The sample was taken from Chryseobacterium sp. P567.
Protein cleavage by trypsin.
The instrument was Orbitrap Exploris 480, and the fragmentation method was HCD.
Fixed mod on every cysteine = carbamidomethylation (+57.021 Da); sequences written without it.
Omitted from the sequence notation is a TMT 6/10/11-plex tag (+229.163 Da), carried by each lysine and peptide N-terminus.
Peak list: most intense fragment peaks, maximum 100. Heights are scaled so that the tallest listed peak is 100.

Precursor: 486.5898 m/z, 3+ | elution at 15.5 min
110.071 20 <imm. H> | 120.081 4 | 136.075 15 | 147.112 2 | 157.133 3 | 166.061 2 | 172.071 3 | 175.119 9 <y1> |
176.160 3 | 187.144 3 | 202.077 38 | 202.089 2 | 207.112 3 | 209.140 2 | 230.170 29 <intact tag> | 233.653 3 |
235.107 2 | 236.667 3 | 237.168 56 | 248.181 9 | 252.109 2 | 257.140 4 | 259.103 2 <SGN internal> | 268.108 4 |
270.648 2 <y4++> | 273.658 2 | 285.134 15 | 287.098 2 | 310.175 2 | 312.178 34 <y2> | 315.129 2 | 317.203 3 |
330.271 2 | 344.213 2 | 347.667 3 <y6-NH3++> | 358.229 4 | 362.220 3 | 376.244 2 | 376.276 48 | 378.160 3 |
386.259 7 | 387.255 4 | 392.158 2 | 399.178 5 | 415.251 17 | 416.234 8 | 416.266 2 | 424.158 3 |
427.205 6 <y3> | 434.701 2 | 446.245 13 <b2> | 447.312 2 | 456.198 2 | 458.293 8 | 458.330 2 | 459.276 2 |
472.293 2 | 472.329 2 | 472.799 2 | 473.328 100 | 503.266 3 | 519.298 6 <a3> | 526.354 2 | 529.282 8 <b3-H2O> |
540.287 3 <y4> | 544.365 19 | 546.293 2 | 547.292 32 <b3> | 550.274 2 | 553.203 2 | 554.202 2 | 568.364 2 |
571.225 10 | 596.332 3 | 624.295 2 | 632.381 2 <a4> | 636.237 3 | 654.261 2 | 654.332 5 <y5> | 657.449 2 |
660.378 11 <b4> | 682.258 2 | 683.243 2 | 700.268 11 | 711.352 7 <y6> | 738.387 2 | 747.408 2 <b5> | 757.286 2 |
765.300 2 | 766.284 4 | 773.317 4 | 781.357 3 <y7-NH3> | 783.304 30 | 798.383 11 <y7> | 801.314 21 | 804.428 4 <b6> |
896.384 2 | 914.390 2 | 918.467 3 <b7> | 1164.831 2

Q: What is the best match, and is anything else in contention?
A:
  TN[Deamidated]TISGNIN[Deamidated]HR, 0.98

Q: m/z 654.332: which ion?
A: The annotation at m/z 654.332 is y5, which stands for the last 5 residues (NINHR), charge 1+.

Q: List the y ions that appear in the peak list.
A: y1, y2, y3, y4, y5, y6 and y7.

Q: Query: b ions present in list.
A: b2, b3, b4, b5, b6 and b7.

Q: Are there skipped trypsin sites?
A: Missed cleavages: none.